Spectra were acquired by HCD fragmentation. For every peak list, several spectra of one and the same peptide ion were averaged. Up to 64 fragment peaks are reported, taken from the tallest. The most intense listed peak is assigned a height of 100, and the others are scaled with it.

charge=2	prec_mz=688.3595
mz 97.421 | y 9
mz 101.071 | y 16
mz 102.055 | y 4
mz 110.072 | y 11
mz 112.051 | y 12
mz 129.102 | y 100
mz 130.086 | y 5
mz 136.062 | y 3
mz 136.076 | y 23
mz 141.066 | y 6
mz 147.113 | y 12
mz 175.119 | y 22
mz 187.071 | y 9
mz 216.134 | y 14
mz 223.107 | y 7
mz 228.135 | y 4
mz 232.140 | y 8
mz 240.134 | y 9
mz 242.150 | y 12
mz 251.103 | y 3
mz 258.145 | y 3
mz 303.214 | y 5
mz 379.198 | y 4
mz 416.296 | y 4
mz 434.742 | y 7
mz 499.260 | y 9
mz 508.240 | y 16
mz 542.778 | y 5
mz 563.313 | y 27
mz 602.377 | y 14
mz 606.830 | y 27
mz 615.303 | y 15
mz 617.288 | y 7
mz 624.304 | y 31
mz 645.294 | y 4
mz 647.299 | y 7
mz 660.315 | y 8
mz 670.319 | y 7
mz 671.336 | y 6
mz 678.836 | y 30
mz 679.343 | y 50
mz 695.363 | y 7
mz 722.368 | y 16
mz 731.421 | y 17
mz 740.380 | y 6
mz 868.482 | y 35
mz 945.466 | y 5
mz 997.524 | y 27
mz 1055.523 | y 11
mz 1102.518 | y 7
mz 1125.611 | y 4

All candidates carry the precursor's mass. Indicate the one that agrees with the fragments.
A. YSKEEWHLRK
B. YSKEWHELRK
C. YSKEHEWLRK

C, which is YSKEHEWLRK.

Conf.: 99%
Labelled peaks: 102.055 (immonium E); 110.072 (immonium H); 129.102 (y1-H2O+); 130.086 (y1-NH3+); 136.076 (immonium Y); 147.113 (y1+); 216.134 (int SK); 223.107 (a2+); 240.134 (int KE-H2O); 251.103 (b2+); 258.145 (int KE); 303.214 (y2+); 379.198 (b3+); 416.296 (y3+); 434.742 (y6++); 499.260 (y7++); 508.240 (b4+); 563.313 (y8++); 602.377 (y4+); 606.830 (y9++); 615.303 (b9++); 645.294 (b5+); 679.343 (p-H2O++); 731.421 (y5+); 868.482 (y6+); 997.524 (y7+); 1125.611 (y8+)